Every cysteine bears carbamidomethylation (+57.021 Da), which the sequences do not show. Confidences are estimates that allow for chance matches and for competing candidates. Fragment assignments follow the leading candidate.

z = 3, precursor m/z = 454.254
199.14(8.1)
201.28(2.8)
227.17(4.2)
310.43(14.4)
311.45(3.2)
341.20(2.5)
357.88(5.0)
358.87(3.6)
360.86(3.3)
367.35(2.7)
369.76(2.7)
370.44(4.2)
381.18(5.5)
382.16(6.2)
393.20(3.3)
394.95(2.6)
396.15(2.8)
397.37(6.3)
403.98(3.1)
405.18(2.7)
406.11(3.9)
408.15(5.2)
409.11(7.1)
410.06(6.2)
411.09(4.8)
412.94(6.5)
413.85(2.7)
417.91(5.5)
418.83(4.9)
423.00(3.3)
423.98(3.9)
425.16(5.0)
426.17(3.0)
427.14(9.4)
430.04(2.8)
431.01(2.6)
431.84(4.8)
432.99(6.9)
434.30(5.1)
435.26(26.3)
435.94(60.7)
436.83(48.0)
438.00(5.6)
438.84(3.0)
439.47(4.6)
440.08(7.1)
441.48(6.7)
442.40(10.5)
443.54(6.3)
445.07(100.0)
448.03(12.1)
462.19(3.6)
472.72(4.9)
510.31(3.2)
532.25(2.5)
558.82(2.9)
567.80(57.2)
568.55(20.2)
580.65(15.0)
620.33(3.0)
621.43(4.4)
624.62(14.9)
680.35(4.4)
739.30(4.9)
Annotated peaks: y7²⁺ (435.94); y9²⁺ (567.80); y10²⁺ (624.62); b2 (227.17); b5²⁺ (310.43); a2 (199.14); y7-H2O²⁺ or y7-NH3²⁺ (427.14)
ID: LLYTKSLTT[Phospho]LK [outside chance]; or LLYTKS[Phospho]LTTLK [outside chance]; or LLYTKSLT[Phospho]TLK [outside chance]; or LLY[Phospho]TKSLTTLK [outside chance]
Observed mass: 1359.740 Da

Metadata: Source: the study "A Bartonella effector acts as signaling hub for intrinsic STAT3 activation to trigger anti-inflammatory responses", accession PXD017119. The analysed material came from Mus musculus. Experimental condition: strain: JAWS II; extract: TiO2 phosphopeptide enrichment. Acquisition was done on LTQ Orbitrap Elite. Fragment m/z values are accurate only to about 0.5.